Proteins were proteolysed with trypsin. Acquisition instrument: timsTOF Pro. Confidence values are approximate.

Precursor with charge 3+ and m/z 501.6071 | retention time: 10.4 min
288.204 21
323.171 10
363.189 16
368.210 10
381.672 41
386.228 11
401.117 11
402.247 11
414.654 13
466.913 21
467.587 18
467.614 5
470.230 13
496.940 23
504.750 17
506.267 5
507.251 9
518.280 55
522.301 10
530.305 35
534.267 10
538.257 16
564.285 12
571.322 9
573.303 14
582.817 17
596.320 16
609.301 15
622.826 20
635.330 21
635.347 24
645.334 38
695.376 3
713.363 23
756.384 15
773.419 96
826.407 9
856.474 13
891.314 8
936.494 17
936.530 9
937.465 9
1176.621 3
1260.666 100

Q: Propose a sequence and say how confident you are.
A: NKPQVYKDQNLR - 99%

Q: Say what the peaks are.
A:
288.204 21 y2
323.171 10 y5^2
363.189 16 unassigned
368.210 10 unassigned
381.672 41 unassigned
386.228 11 unassigned
401.117 11 unassigned
402.247 11 y3
414.654 13 unassigned
466.913 21 unassigned
467.587 18 unassigned
467.614 5 unassigned
470.230 13 unassigned
496.940 23 unassigned
504.750 17 unassigned
506.267 5 unassigned
507.251 9 unassigned
518.280 55 y8^2
522.301 10 unassigned
530.305 35 y4
534.267 10 unassigned
538.257 16 unassigned
564.285 12 unassigned
571.322 9 unassigned
573.303 14 y9-H2O^2
582.817 17 unassigned
596.320 16 unassigned
609.301 15 unassigned
622.826 20 unassigned
635.330 21 unassigned
635.347 24 unassigned
645.334 38 y5
695.376 3 unassigned
713.363 23 b6-NH3
756.384 15 unassigned
773.419 96 y6
826.407 9 unassigned
856.474 13 unassigned
891.314 8 unassigned
936.494 17 y7
936.530 9 unassigned
937.465 9 unassigned
1176.621 3 unassigned
1260.666 100 y10

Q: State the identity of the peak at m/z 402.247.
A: The peak at m/z 402.247 is assigned to y3, which represents the last 3 residues (NLR), charge 1+.